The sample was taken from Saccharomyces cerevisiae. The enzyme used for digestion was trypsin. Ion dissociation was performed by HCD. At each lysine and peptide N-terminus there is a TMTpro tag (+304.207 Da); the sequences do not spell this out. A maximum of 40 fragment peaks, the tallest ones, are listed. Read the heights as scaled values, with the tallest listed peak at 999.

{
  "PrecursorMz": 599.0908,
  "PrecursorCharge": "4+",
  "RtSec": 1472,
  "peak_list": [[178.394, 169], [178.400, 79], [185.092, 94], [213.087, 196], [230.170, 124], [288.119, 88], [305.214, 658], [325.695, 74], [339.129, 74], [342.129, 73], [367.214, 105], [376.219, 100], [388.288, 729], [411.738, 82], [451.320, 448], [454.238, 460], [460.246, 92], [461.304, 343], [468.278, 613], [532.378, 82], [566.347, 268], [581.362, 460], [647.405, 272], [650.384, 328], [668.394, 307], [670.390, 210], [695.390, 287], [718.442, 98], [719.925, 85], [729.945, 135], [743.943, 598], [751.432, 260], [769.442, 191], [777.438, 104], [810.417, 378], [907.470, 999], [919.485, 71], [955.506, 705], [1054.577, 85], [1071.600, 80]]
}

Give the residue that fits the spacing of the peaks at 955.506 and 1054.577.
Measured gap 99.071 versus residue mass 99.068: a match to valine (V).

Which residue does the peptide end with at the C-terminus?
The residue is lysine (K).

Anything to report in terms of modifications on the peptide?
None to report.

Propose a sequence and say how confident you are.
YLSTADVKPDEDK (confidence 99%)

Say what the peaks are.
451.32: y1, 566.35: y2, 695.39: y3, 810.42: y4, 907.47: y5, 454.24: y5^2, 670.39: y6^2, 719.93: y7^2, 777.44: y8^2, 468.28: b1, 581.36: b2, 668.39: b3, 769.44: b4, 955.51: b6, 1054.58: b7, 743.94: b8^2, 650.38: b3-H2O, 751.43: b4-H2O, 185.09: PD-CO internal, 213.09: PD internal, 288.12: TAD internal, 342.13: PDE internal, 532.38: VK internal, 647.41: DVK internal, 718.44: ADVK internal, 305.21: cleaved tag

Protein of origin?
Aminopeptidase 2, mitochondrial (APE2, P32454), residues 567 to 579.

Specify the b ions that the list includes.
b1, b2, b3, b4, b6, b7 and b8.

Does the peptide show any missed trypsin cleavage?
Missed cleavages: none.